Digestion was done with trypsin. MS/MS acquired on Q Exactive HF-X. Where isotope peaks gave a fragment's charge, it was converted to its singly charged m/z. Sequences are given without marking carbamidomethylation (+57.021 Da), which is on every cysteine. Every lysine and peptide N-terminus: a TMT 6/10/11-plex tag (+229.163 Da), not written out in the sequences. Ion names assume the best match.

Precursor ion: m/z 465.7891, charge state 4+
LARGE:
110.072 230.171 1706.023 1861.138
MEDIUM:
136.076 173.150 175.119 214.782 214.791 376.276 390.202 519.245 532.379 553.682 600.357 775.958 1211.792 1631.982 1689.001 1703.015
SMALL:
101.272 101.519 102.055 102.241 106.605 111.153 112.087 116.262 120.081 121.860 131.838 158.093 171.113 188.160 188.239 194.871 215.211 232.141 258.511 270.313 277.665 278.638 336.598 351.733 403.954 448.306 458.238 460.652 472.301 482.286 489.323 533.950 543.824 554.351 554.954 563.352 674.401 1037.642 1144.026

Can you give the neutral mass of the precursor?
1859.127 Da; that is (m/z − 1.00728) times 4.

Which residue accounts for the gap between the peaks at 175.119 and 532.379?
The spacing of 357.260 matches lysine (K) with a TMT 6/10/11-plex tag, whose residue mass is 357.258.

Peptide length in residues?
The peptide has 9 residues.

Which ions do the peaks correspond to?
y1 +R = 175.119; y2 +K = 532.379; b1 +C = 390.202; b2 +E = 519.245; b5^2 +LPK = 543.824; y1-17 = 158.093; y6-17 = 1211.792; imm E = 102.055; imm R-17 = 112.087; tag ion = 230.171

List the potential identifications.
CELPKLEKR
Chance of being right: 99%